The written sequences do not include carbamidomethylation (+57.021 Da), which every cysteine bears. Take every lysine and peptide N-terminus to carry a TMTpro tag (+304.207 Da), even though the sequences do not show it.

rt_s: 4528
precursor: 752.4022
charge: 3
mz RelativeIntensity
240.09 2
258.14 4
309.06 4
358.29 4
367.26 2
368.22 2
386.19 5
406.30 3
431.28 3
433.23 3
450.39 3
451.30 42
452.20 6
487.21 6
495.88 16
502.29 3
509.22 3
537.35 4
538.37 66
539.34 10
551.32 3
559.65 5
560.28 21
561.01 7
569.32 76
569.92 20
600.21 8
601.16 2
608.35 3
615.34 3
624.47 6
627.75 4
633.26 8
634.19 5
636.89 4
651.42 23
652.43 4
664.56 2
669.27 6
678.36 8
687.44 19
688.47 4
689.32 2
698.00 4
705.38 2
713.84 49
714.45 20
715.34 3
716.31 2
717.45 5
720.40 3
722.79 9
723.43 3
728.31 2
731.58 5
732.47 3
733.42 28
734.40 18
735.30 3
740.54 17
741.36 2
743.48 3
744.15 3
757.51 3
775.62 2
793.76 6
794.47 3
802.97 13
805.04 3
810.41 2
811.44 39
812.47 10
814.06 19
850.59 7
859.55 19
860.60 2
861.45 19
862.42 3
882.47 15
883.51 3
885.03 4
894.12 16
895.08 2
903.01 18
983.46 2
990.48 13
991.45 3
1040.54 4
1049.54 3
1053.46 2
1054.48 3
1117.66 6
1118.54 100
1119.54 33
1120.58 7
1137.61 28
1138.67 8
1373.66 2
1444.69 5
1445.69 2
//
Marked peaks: 433.23 (b1), 451.30 (y1), 452.20 (y1 iso1), 495.88 (b6(2+)), 538.37 (y2), 539.34 (y2 iso1), 560.28 (b7(2+) or y8-H2O(2+)), 569.32 (y8(2+)), 608.35 (b8(2+)), 636.89 (b9(2+)), 651.42 (y3), 652.43 (y3 iso1), 687.44 (b10(2+)), 698.00 (y10(2+)), 713.84 (b11-H2O(2+)), 722.79 (b11(2+)), 733.42 (b4), 811.44 (y4), 812.47 (y4 iso1), 859.55 (b13(2+)), 861.45 (b5), 862.42 (b5 iso1), 882.47 (y5), 883.51 (y5 iso1), 894.12 (b14-H2O(2+)), 903.01 (b14(2+) or y14-H2O(2+)), 983.46 (y6), 990.48 (b6), 991.45 (b6 iso1), 1040.54 (y7), 1118.54 (b7), 1119.54 (b7 iso1), 1137.61 (y8), 1138.67 (y8 iso1), 1373.66 (b10), 1444.69 (b11), 1445.69 (b11 iso1)
Best hit: QNSVQEQPGTACLSK
Probability: 0.99
Other contenders: none
Mods: only the fixed ones | Formula: C82[13C]14H161N23[15N]4O32S | Precursor error: -1.1 ppm | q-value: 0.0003 | Protein: Anillin (ANLN, Q9NQW6) | Taxon: Homo sapiens | Observed mass: 2254.185 Da

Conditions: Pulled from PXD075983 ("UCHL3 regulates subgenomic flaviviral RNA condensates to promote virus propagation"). The sample is from Homo sapiens. Conditions of this sample: strain: HEK293; material: streptavidin pulldown of cell lysate; extract: biotinylated proteins (BASU proximity labelling, streptavidin enrichment); mixed conditions: ZIKV sfRNA-BoxB or control RNA motif, Zika virus or mock infection. Proteins were digested with trypsin. The spectra come from Q Exactive HF, and fragmentation was by CID. Low-resolution MS/MS; allow 0.5 m/z on fragment masses.